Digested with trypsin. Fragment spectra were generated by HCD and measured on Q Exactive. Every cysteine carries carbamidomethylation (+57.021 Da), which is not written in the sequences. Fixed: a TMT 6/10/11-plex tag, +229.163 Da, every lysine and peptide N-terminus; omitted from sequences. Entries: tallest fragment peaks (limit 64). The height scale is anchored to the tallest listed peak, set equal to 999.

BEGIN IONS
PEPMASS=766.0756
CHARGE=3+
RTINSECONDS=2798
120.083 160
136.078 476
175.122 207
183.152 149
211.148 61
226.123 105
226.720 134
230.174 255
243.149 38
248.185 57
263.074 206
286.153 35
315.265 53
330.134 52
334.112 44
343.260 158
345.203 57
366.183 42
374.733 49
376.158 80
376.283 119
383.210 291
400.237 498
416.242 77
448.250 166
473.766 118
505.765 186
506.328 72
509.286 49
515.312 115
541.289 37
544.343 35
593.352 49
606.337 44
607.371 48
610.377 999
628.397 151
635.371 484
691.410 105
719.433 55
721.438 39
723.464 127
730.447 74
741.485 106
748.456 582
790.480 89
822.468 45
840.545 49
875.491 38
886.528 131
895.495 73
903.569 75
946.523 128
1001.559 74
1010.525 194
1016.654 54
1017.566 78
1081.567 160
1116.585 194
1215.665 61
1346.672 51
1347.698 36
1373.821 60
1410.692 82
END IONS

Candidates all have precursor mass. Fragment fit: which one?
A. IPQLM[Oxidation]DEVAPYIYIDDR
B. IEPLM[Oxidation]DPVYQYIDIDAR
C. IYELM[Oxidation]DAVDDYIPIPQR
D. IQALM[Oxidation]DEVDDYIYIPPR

C fits best. Series b and y, matched ions: 2 for A, 2 for B, 16 for C and 2 for D.

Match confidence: confident
Identified fragments:
136.078  Imm-Y
175.122  y1
183.152  int. IP-CO
211.148  int. IP
226.123  int. PQ
230.174  whole tag
263.074  int. M[Oxidation]D
286.153  y2-NH3
315.265  a1
330.134  int. VDD
334.112  int. M[Oxidation]DA
343.260  b1
376.158  int. LM[Oxidation]D
383.210  y3-NH3
400.237  y3
506.328  b2
593.352  y5-NH3
607.371  a3
610.377  y5
635.371  b3
723.464  y6
730.447  b4-H2O
748.456  b4
886.528  y7
895.495  b5
946.523  b6-CH4SO
1001.559  y8
1010.525  b6
1017.566  b7-CH4SO
1081.567  b7
1116.585  y9
1215.665  y10
1410.692  b10